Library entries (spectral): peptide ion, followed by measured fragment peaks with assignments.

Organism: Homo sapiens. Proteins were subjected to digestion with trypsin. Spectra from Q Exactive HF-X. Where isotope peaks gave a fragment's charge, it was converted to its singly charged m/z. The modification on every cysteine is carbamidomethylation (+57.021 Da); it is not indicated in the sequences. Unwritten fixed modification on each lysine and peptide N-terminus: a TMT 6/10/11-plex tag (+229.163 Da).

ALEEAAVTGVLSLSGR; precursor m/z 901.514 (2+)
101.071[6.2]
102.055[6.3] "imm(E)"
110.072[25.0]
120.081[28.9]
133.043[5.4]
136.076[31.4]
138.055[3.3]
141.103[3.5]
155.082[4.0]
155.126[4.8]
156.124[4.2]
158.093[5.2] "y1-NH3"
158.130[3.7]
158.137[3.7]
159.092[7.5]
167.082[3.5]
169.098[3.6]
169.134[9.6]
173.129[3.7]
173.150[7.4]
175.120[19.6] "y1"
176.160[5.4]
181.098[4.0]
183.150[5.1]
185.093[3.8]
186.154[6.1]
188.160[6.6]
197.129[6.7]
199.108[5.3]
201.124[4.8]
212.104[3.3]
226.119[3.6]
227.103[3.9]
230.171[100.0] "tag ion"
246.128[3.6]
248.182[25.4]
273.213[8.5] "a1"
301.208[14.1] "b1"
312.156[5.4]
313.245[4.9]
343.256[4.9]
376.277[14.6]
386.261[5.2]
414.292[8.1] "b2"
543.335[7.1] "b3"
589.400[11.6]
672.379[6.7] "b4"
743.415[5.3] "b5"
814.453[8.9] "b6"
889.513[4.2] "y9"
913.522[4.3] "b7"
1077.591[8.4]
1130.655[5.4] "y12"
1259.699[3.4] "y13"
1501.825[4.2] "y15"
1519.989[13.7]
1591.061[3.5]
1619.057[12.6]
1626.880[3.6]
1644.905[10.1]
1647.907[6.0]
1732.143[9.3]
1802.028[40.6] "parent"
1894.203[5.1]
Confidence: 99%

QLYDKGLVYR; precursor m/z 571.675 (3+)
100.112[3.5]
101.071[3.8] "imm(Q)"
102.055[4.4]
110.071[48.2]
112.087[5.0] "imm(R-NH3)"
115.087[3.5]
116.071[3.8]
120.081[21.0]
136.076[34.9] "imm(Y)"
156.124[3.8]
158.093[8.6] "y1-NH3"
158.136[3.5]
159.092[5.3]
173.150[6.9]
175.119[40.0] "y1"
175.157[4.0]
176.160[5.1]
186.154[4.6]
188.160[6.0]
206.093[3.4]
214.249[3.3]
229.167[3.9]
230.171[100.0] "tag ion"
248.181[14.6]
283.145[3.5]
313.244[4.3]
321.157[5.3] "y2-NH3"
330.234[6.9] "a1"
330.271[3.9]
338.183[3.7] "y2"
358.230[15.1] "b1"
376.277[19.7]
386.261[4.1]
430.287[5.2]
432.221[4.4]
457.298[4.0]
471.314[6.6] "b2"
472.299[7.0]
482.812[5.9] "y6++"
487.309[4.5]
489.361[3.4]
685.502[3.9]
749.405[7.9] "b4"
759.478[4.2]
807.491[5.8]
965.620[12.4]
1084.658[4.5]
1163.686[16.1] "b6"
1243.714[3.6]
1248.777[12.9]
1277.773[19.1]
1283.790[3.1]
1289.763[7.3]
1351.692[5.4]
1356.794[5.7]
1376.842[8.3]
1399.764[6.2]
1401.769[3.2]
1404.777[7.2]
1538.871[5.7]
1556.890[51.5]
1645.941[3.1]
1714.019[40.5]
1765.017[3.2]
Confidence: 99%

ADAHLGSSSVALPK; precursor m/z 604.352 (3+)
101.071[4.1]
110.071[41.2] "imm(H)"
120.081[15.0]
133.043[4.3]
136.076[14.8]
173.150[8.4]
175.119[19.3]
175.157[4.7]
176.160[5.0]
186.153[5.5]
188.160[7.0]
199.108[4.1]
214.116[8.6]
229.167[6.1]
230.171[100.0] "tag ion"
248.181[7.8]
273.213[6.1] "a1"
301.208[6.0] "b1"
301.244[4.2]
313.244[4.9]
361.209[4.7]
376.277[48.0] "y1"
386.260[4.8]
416.235[12.6] "b2"
445.298[7.1]
446.245[5.1]
473.329[60.3] "y2"
487.271[23.7] "b3"
489.360[7.7]
513.336[11.1]
586.411[4.9] "y3"
596.336[18.1] "a4"
601.352[7.5]
612.404[4.4]
624.331[48.2] "b4"
657.450[8.0] "y4"
709.456[13.4]
721.359[4.6]
726.484[46.9]
737.415[8.9] "b5"
794.437[15.0] "b6"
863.459[6.2] "b7-H2O"
881.469[10.1] "b7"
902.563[6.7]
952.580[21.3]
988.588[4.1]
1019.513[19.0]
1037.523[20.1] "b9-H2O"
1051.574[12.4]
1054.592[8.2]
1090.616[20.1]
1136.590[4.6] "b10-H2O"
1144.711[50.9]
1147.639[14.9]
1266.712[17.1]
1294.707[23.1]
1365.742[16.8]
1423.834[15.0]
1464.808[5.1]
1483.888[6.2]
1590.956[25.4]
1652.949[11.0]
1748.082[34.1]
1813.062[38.1]
Confidence: 99%

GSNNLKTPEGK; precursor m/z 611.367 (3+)
101.071[3.6]
102.055[3.0] "imm(E)"
110.071[9.4]
155.126[4.5]
156.124[4.2]
158.130[3.4]
158.137[4.3]
173.150[6.8]
175.119[15.7]
175.157[3.5]
176.160[4.8]
186.153[4.3]
188.160[5.6]
214.137[4.3]
230.171[86.7] "tag ion"
287.193[4.8] "b1"
301.208[4.7]
313.244[2.9]
357.206[6.0]
371.203[3.5]
376.277[14.7] "y1"
433.298[17.5] "y2"
473.330[17.4]
488.268[4.1] "b3"
495.320[2.9]
602.312[10.4] "b4"
605.699[3.6]
659.394[35.7] "y4"
687.402[4.7] "a5"
715.402[7.5] "b5"
732.421[6.1]
741.401[3.0]
760.443[12.0] "y5"
916.531[8.2]
1016.577[9.7]
1044.658[7.6] "a6"
1072.654[25.5] "b6"
1117.670[10.5]
1129.673[6.2]
1145.707[10.2]
1174.705[13.4]
1400.802[5.9]
1475.835[3.4]
1516.838[3.3]
1518.835[7.2]
1523.855[4.1]
1556.886[4.7]
1572.900[14.6]
1574.907[14.6]
1603.928[7.9]
1630.935[4.2]
1633.946[3.0]
1657.947[11.4]
1660.949[6.2]
1675.967[100.0]
1685.006[4.9]
1711.009[3.1]
1729.023[55.4]
1789.064[6.5]
1816.068[5.3]
1833.092[99.5]
2035.178[10.2]
2105.201[4.1]
2123.215[4.5]
Confidence: 99%

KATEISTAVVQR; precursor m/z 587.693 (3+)
101.071[8.3] "imm(Q)"
110.072[12.6]
112.087[5.7] "imm(R-NH3)"
115.744[3.8]
136.076[5.0]
157.134[5.3]
158.137[7.1]
159.134[4.2]
173.150[9.3]
175.120[51.4] "y1"
176.160[5.6]
186.154[4.9]
188.160[5.5]
199.181[21.3]
201.124[9.2]
215.164[47.9]
227.176[15.3]
228.135[5.5]
230.171[78.1] "tag ion"
247.197[5.3]
269.126[5.2]
286.152[7.0] "y2-NH3"
288.204[10.6]
294.218[4.5] "b1++"
298.213[4.6]
301.208[3.7]
315.739[3.6]
316.242[5.6]
330.271[3.9]
343.255[9.2]
366.263[3.7]
376.277[24.2]
416.237[3.8]
430.786[7.6]
431.287[12.6]
447.314[8.2]
457.343[6.6]
473.330[14.2]
477.324[13.5]
487.325[3.9]
501.320[3.5] "y4"
511.983[7.1]
564.343[3.7]
599.373[4.5]
609.370[6.0]
617.388[8.6]
622.381[7.4]
649.372[14.9]
656.395[4.8]
731.756[3.8]
761.436[8.6]
761.488[3.7]
888.557[58.9] "b4"
1002.561[3.8] "y9"
1018.584[6.1]
1020.594[4.5]
1088.675[13.8] "b6"
1171.710[16.6] "b7-H2O"
1174.646[4.6] "y11"
1189.724[20.7] "b7"
1261.761[22.7]
1359.828[9.6] "b9"
1604.949[100.0]
1762.278[20.6]
Confidence: 99%